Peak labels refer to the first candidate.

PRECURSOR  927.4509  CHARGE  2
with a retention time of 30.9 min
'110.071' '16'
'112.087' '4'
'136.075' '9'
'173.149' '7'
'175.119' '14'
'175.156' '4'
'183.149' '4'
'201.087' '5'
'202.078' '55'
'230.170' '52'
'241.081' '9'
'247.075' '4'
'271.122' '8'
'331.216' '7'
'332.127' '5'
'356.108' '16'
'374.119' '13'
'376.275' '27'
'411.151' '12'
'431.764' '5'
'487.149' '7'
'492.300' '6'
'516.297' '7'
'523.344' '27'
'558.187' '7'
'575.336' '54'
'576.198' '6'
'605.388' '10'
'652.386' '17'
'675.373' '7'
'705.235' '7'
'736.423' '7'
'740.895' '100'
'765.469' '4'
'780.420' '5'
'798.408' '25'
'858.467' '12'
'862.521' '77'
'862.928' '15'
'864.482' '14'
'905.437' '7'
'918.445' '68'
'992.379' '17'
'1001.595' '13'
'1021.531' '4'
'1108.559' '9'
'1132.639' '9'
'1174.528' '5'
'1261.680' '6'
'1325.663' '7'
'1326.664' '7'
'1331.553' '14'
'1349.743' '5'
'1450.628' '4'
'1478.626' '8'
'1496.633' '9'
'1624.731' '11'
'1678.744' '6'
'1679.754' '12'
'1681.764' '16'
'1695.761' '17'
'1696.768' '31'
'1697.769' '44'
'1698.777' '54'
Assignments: y1 +K(tmt) 376.28 | y2 +F 523.34 | y3 +E 652.39 | y4 +I 765.47 | y5 +P 862.52 | y7^2 +MR 575.34 | y9 +AE 1349.74 | y9^2 675.37 | y10^2 +M 740.90 | y11^2 +D 798.41 | y12^2 +E 862.93 | b3 +EED 374.12 | b5 +MA 576.20 | b6 +E 705.24 | b8 +MR 992.38 | b11 +PIE 1331.55 | b12 +F 1478.63 | y6-NH3 1001.60 | y7-NH3 1132.64 | y8-NH3 1261.68 | b2-H2O 241.08 | b3-H2O 356.11 | b4-H2O 487.15 | b5-H2O 558.19 | a12 1450.63 | prec-H2O^2 918.45 | internal AE 201.09 | internal DM 247.08 | internal MAE 332.13 | immonium R-NH3 112.09 | intact tag 230.17
Proposed peptide: EEDMAEMRPIEFK(tmt), probability 99%
Modifications: a TMT 6/10/11-plex tag on K13
Error: -1.6 ppm
Intensity explained: 59%
Backbone bonds with an ion: 11 of 12
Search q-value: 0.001
Residues the ladder does not order: M7-R8

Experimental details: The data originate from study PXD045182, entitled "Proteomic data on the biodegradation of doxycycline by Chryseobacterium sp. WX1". Organism of origin: Chryseobacterium sp. P567. The sample: strain: WX1; material: cells; time: 24 h; medium: doxycycline degradation medium. The enzyme used for digestion was trypsin. Instrument: Orbitrap Exploris 480, HCD.